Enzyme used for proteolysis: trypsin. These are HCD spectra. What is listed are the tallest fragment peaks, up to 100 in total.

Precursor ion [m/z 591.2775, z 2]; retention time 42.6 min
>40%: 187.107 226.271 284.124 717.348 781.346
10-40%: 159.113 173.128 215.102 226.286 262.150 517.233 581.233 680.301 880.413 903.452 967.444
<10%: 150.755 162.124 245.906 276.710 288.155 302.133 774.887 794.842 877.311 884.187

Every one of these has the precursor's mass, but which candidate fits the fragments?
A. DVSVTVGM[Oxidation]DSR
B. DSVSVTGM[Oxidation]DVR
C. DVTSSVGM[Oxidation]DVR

A

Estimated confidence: very high
Annotated peaks: {"a2": 187.107, "b2": 215.102, "y2": 262.150, "b3-18": 284.124, "internal SVT": 288.155, "b3": 302.133, "y5-64": 517.233, "y5": 581.233, "y6": 680.301, "y7-64": 717.348, "y7": 781.346, "y8": 880.413, "y9-64": 903.452, "y9": 967.444}